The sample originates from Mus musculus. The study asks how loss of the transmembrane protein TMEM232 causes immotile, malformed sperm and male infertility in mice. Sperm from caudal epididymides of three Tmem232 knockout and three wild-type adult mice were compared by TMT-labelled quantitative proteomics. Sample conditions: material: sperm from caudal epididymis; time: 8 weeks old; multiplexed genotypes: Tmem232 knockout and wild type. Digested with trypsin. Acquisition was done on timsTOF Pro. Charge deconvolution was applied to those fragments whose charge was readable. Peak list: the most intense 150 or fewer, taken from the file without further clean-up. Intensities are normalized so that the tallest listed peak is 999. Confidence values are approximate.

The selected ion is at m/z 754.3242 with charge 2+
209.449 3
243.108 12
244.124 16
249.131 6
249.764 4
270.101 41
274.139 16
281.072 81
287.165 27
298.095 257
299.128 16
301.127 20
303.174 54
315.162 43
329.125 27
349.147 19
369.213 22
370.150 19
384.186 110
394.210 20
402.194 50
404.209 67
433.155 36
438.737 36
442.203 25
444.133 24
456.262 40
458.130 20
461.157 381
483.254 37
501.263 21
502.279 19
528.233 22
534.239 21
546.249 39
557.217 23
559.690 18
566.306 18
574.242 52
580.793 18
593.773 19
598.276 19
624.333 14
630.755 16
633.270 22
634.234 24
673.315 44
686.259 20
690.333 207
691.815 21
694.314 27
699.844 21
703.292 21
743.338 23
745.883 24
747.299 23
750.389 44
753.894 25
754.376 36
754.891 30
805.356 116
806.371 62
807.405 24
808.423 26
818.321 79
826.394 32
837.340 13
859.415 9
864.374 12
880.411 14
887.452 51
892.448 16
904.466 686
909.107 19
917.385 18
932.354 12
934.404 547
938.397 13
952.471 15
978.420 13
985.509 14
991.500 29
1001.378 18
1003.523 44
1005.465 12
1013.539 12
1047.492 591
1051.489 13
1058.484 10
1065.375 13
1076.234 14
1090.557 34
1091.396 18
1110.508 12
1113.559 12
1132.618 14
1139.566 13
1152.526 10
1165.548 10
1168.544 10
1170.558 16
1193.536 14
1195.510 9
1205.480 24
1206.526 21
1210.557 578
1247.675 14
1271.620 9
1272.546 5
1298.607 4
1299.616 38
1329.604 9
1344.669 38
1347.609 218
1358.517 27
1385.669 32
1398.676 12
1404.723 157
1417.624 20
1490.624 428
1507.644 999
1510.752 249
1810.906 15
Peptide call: C[Carbamidomethyl]HYIEDNC[Carbamidomethyl]LQR, probability 0.99
Modifications: carbamidomethylation on C1 and carbamidomethylation on C8 | Chemical formula: C61H94N20O21S2 | Calculated mass: 1506.6344 Da | Precursor mass error: -0.4 ppm | Matched intensity: 53% | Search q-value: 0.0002 | Species: Mus musculus | Order not shown by the fragments: C8-L9, Q10-R11
Identified fragments: y2 303.174 | y5 690.333 | y6 805.356 | y7 934.404 | y8 1047.492 | y9 1210.557 | y10 1347.609 | b2 298.095 | b3 461.157 | b4 574.242 | b5 703.292 | b6 818.321 | b7 932.354 | b9 1205.480 | y5-NH3 673.315 | y7-NH3 917.385 | y9-NH3 1193.536 | y10-H2O 1329.604 | a2 270.101 | a4 546.249 | precursor 1507.644 | int HY 301.127